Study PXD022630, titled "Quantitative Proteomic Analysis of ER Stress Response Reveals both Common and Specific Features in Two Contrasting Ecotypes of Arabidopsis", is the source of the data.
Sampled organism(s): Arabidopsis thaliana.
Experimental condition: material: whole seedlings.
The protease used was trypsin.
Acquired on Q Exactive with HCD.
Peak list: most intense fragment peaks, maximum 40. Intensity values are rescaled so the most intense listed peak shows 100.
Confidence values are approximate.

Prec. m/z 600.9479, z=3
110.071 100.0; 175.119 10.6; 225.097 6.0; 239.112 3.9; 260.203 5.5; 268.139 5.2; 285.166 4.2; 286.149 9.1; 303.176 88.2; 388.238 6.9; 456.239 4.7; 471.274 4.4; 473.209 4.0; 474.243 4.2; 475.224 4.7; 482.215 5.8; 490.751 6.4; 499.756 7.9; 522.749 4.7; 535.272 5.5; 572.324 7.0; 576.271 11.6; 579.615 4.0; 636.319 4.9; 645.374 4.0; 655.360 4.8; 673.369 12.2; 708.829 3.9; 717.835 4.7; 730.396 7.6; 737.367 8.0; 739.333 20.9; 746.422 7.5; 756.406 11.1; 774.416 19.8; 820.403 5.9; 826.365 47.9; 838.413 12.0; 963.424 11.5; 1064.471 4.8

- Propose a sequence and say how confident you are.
  #1 [TMT6plex]-GTM[Oxidation]TTTHSYTGDQR | 99%

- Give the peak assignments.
  y1 +R = 175.119; y2 +Q = 303.176; y4 +GD = 475.224; y5 +T = 576.271; y6 +Y = 739.333; y7 +S = 826.365; y8 +H = 963.424; y8²⁺ = 482.215; y9 +T = 1064.471; b2 +[TMT6plex]-GT = 388.238; b3 +M[Oxidation] = 535.272; b4 +T = 636.319; b5 +T = 737.367; b6 +T = 838.413; y2-H2O = 285.166; y2-NH3 = 286.149; y8-H2O²⁺ = 473.209; b3-CH4SO = 471.274; b4-CH4SO = 572.324; b5-CH4SO = 673.369; b6-CH4SO = 774.416; b6-H2O = 820.403; b8-H2O²⁺ = 522.749; p-CH4SO³⁺ = 579.615; int HS = 225.097; int TH = 239.112; imm. H = 110.071